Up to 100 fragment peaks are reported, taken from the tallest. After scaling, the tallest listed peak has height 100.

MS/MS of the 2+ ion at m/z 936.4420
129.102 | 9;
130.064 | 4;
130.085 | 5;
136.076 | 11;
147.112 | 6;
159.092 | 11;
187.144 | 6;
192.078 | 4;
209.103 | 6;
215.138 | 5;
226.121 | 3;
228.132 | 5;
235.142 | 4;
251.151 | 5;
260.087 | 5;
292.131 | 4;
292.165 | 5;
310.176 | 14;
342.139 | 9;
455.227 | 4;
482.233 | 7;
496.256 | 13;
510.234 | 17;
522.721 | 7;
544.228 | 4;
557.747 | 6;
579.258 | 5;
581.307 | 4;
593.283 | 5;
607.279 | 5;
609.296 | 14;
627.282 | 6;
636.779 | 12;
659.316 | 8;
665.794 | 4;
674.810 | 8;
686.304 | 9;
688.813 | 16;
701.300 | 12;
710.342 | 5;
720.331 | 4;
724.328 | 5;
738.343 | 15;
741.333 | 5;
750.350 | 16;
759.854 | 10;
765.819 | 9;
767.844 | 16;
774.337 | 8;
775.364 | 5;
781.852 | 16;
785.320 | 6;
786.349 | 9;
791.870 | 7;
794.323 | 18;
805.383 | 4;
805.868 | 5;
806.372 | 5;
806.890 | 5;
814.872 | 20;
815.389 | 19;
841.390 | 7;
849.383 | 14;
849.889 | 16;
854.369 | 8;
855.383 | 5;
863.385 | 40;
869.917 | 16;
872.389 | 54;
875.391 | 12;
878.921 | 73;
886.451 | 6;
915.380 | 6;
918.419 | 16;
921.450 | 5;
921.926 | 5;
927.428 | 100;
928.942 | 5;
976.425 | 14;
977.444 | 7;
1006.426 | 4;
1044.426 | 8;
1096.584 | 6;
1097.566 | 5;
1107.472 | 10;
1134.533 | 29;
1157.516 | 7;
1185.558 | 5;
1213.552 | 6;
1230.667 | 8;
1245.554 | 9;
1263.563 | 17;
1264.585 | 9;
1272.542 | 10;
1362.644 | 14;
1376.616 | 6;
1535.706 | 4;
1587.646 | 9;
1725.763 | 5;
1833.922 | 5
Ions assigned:
- 147.112: y1
- 310.176: y2
- 496.256: y3
- 659.316: y4
- 886.451: y7
- 1096.584: y9
- 1263.563: y10
- 1362.644: y11
- 750.350: y12^2+
- 806.890: y13^2+
- 878.921: y15^2+
- 260.087: b3
- 510.234: b5
- 609.296: b6
- 557.747: b11^2+
- 1213.552: b12
- 607.279: b12^2+
- 1376.616: b13
- 688.813: b13^2+
- 781.852: b14^2+
- 1725.763: b15
- 863.385: b15^2+
- 129.102: y1-H2O
- 130.085: y1-NH3
- 292.165: y2-H2O
- 1245.554: y10-H2O
- 869.917: y15-H2O^2+
- 854.369: b15-H2O^2+
- 482.233: a5
- 1185.558: a12
- 927.428: parent-H2O^2+
- 228.132: internal AGV
- 251.151: internal LH
- 136.076: Y immonium
- 159.092: W immonium
Proposed peptides:
1) DGSLHVEPIAGVYWYK, carrying a potassium ion in place of a proton (+37.956 Da) at an undetermined site (confidence 90%)
From protein: Oligopeptide ABC transporter (Binding lipoprotein) (BATR1942_03350, A0ABM5LUU7)

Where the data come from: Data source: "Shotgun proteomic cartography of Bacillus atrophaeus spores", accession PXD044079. Organism: Bacillus atrophaeus ATCC 9372. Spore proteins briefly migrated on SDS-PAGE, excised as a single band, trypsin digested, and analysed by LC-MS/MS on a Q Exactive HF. Proteins were cut into peptides with trypsin. The experiment used Q Exactive HF as its mass spectrometer.